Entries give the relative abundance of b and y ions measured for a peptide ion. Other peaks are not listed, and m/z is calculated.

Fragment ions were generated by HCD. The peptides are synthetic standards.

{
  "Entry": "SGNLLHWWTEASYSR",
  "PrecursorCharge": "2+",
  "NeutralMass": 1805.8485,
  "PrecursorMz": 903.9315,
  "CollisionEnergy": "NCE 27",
  "MZ": [1435.68, 1322.59, 1295.62, 1185.53, 999.45, 994.49, 831.90, 813.37, 808.41, 718.34, 712.33, 661.80, 622.33, 583.28, 485.27, 372.19, 259.10],
  "y": [20, 86, 10, 100, 87, 15, 9, 24, 46, 20, 11, 84, 54, 13, 17, 38, 26],
  "label": ["y11", "y10", "b11", "y9", "y8", "b8", "y13^2", "y7", "b7", "y11^2", "y6", "y10^2", "b6", "y5", "b5", "b4", "b3"]
}

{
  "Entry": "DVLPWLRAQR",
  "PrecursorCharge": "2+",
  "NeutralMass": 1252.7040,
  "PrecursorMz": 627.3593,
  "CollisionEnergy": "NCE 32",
  "MZ": [1079.60, 926.53, 880.50, 829.48, 643.40, 569.85, 530.32, 520.31, 463.77, 374.21, 328.19, 215.10, 175.12],
  "y": [10, 17, 2, 2, 2, 100, 1, 18, 34, 5, 4, 33, 24],
  "label": ["b9", "y7", "b7", "y6", "y5", "y9^2", "y4", "y8^2", "y7^2", "y3", "b3", "b2", "y1"]
}

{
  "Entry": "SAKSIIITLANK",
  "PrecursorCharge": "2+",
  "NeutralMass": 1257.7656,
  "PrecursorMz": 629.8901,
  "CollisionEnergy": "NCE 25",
  "MZ": [1112.67, 1100.70, 998.62, 972.61, 927.59, 885.58, 814.50, 772.49, 713.46, 659.41, 600.37, 586.37, 550.86, 546.32, 499.82, 487.29, 445.28, 407.76, 374.20, 332.19, 287.17, 261.16, 159.08, 147.11],
  "y": [4, 8, 12, 100, 8, 39, 8, 66, 17, 39, 22, 6, 93, 29, 3, 29, 8, 2, 24, 14, 24, 17, 6, 13],
  "label": ["b11", "y10", "b10", "y9", "b9", "y8", "b8", "y7", "b7", "y6", "b6", "y11^2", "y10^2", "y5", "b10^2", "b5", "y4", "b8^2", "b4", "y3", "b3", "y2", "b2", "y1"]
}